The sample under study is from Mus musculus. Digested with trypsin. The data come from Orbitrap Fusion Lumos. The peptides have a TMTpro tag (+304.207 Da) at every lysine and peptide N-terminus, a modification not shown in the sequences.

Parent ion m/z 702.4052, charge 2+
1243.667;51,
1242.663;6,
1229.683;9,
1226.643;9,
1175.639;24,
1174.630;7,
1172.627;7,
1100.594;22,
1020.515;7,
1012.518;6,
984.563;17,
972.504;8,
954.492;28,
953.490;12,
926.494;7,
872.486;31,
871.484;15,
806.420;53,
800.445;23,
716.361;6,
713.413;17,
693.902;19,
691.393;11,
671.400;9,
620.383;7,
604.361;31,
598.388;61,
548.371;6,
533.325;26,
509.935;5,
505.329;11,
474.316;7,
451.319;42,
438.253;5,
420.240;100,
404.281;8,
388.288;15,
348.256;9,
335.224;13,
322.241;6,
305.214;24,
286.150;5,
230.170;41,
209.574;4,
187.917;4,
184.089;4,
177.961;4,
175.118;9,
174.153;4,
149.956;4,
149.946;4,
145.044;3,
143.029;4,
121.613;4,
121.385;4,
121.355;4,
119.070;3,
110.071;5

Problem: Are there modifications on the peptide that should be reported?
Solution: No modifications to list.

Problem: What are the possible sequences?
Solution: DIASDFK (99%)

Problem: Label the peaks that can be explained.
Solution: 305.214 whole tag; 420.240 b1; 451.319 y1; 505.329 a2; 533.325 b2; 598.388 y2; 604.361 b3; 691.393 b4; 713.413 y3; 800.445 y4; 806.420 b5; 871.484 y5; 953.490 b6; 984.563 y6

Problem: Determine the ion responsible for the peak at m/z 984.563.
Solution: The ion at m/z 984.563 is y6, corresponding to the last 6 residues (IASDFK), charge 1+.

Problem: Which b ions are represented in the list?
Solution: b1, b2, b3, b4, b5 and b6.

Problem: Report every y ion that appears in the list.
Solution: y1, y2, y3, y4, y5 and y6.

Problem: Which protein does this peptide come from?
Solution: Nebulin (Neb, A0A571BF58), residues 2296 to 2302.